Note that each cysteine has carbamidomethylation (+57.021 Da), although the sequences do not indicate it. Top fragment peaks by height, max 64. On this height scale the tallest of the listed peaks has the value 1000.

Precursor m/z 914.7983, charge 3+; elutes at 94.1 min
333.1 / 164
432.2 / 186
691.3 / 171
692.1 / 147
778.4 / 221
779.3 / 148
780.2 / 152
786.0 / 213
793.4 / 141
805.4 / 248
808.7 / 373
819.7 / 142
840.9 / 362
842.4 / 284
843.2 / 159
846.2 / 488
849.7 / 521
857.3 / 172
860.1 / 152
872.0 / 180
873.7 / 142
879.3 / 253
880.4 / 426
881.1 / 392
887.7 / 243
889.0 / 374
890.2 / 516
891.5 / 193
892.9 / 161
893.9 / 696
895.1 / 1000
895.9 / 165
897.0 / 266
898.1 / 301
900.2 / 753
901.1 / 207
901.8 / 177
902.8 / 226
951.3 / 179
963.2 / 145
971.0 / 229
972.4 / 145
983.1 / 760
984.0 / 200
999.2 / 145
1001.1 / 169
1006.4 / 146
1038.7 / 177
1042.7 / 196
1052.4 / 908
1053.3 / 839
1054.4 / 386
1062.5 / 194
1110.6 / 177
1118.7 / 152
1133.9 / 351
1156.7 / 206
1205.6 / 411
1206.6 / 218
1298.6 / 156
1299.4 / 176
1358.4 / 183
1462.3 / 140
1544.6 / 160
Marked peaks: 778.4 -> y6, 849.7 -> y7, 1133.9 -> y10, 846.2 -> y15²⁺, 840.9 -> b16²⁺, 983.1 -> b19²⁺, 1205.6 -> b23²⁺ or y22-H2O²⁺
Matches:
* EGELQLDPAVPELFAAVNASCVVWK | probable, 90%
Mods: only the fixed ones | Formula: C124H192N30O38S | Monoisotopic mass: 2741.3735 Da | Precursor mass error: -0.1 ppm | Cleavages seen: 5 of 24 | Stretches of unproven order: E1-V10, P11-A15, V17-N18, S20-K25

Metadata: Proteolytic enzyme: trypsin. The fragmentation method was CID. Low-resolution MS/MS; allow 0.5 m/z on fragment masses.